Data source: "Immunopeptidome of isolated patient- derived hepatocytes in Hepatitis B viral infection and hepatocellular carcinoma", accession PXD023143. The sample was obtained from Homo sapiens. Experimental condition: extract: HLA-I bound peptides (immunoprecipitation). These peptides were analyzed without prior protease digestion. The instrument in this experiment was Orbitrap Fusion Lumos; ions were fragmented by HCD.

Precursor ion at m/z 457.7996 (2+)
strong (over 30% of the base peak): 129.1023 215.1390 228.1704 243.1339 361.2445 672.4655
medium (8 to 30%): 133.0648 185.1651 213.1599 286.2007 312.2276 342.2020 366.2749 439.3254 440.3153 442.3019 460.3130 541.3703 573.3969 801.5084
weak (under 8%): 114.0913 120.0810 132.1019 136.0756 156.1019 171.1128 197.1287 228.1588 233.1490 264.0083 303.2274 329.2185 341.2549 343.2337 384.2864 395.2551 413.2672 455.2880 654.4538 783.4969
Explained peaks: 132.1019: y1 +L; 233.1490: y2 +T; 361.2445: y3 +K; 460.3130: y4 +V; 573.3969: y5 +L; 672.4655: y6 +V; 801.5084: y7 +E; 243.1339: b2 +LE; 342.2020: b3 +V; 455.2880: b4 +L; 783.4969: b7 +VKT; 114.0913: y1-H2O; 343.2337: y3-H2O; 442.3019: y4-H2O; 654.4538: y6-H2O; 215.1390: a2; 185.1651: internal-VL-CO; 213.1599: internal-VL; 228.1704: internal-VK; 312.2276: internal-VLV; 329.2185: internal-VKT; 341.2549: internal-LVK
Leading candidate: LEVLVKTL
Posterior probability: 99%
PTMs: none
Chemical formula: C43H79N9O12
Calculated mass: 913.5848 Da
Mass error: -0.2 ppm
Backbone bonds with an ion: 7 of 7
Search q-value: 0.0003
Source protein: Large proline-rich protein BAG6 (BAG6, P46379)
Residues: 17-24